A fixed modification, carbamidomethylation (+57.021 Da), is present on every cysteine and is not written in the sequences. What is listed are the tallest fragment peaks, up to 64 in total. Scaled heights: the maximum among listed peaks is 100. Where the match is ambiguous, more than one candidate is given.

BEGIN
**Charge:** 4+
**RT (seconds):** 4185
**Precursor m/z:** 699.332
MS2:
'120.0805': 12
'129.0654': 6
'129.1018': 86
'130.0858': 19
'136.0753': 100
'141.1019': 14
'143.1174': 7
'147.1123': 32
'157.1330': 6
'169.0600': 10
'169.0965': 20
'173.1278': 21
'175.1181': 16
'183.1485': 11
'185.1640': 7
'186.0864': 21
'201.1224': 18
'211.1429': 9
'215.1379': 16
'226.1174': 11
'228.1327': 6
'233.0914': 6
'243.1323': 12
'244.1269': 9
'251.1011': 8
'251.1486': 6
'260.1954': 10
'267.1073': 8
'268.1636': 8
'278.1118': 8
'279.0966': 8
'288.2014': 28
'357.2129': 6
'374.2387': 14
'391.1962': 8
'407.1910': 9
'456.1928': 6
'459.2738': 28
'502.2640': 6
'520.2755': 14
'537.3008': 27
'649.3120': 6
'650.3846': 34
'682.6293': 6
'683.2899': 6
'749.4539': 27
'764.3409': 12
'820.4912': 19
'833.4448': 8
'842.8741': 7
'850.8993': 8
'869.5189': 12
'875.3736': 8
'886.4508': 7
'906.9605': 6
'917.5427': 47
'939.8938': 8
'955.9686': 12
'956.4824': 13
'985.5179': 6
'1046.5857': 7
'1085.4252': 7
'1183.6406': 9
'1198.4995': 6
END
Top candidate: YDKIEDM(ox)AM(ox)MTHLHEPAVLYNLK, 80%; or YDKIEDM(ox)AMM(ox)THLHEPAVLYNLK, 15%
Measured neutral mass: 2793.299 Da
Peak assignments (top candidate):
| m/z | ion |
|---|---|
| 136.0753 | imm. Y |
| 129.1018 | y1-H2O |
| 917.5427 | y8 |
| 650.3846 | y5 |
| 147.1123 | y1 |
| 459.2738 | y8²⁺ |
| 749.4539 | y6 |
| 537.3008 | y4 |
| 169.0965 | int. PA |
| 820.4912 | y7 |
| 130.0858 | y1-NH3 |
| 215.1379 | int. IE-CO |
| 141.1019 | int. PA-CO |
| 520.2755 | b4 |
| 374.2387 | y3 |
| 243.1323 | int. IE |
| 764.3409 | b6 |
| 260.1954 | y2 |
| 244.1269 | int. DK |
| 407.1910 | b3 |
| 1183.6406 | y10 |
| 251.1011 | a2 |
| 279.0966 | b2 |
| 278.1118 | int. YN |
| 391.1962 | int. LYN |
| 833.4448 | y14²⁺ |
| 268.1636 | int. PAV |
| 267.1073 | int. HE |
| 1046.5857 | y9 |
| 228.1327 | int. NL |
| 357.2129 | y3-NH3 |
| 682.6293 | b17³⁺ |
| 649.3120 | b5 |
| 906.9605 | y15²⁺ |
| 456.1928 | b7²⁺ |
| 251.1486 | int. HL |
| 502.2640 | b4-H2O |

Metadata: Sampled organism(s): Mus musculus. Conditions of this sample: strain: C57BL/6J; material: quadriceps muscle; extract: multiplexed kinase inhibitor bead enrichment. The enzyme used for digestion was trypsin. Which instrument and fragmentation? Q Exactive HF and HCD.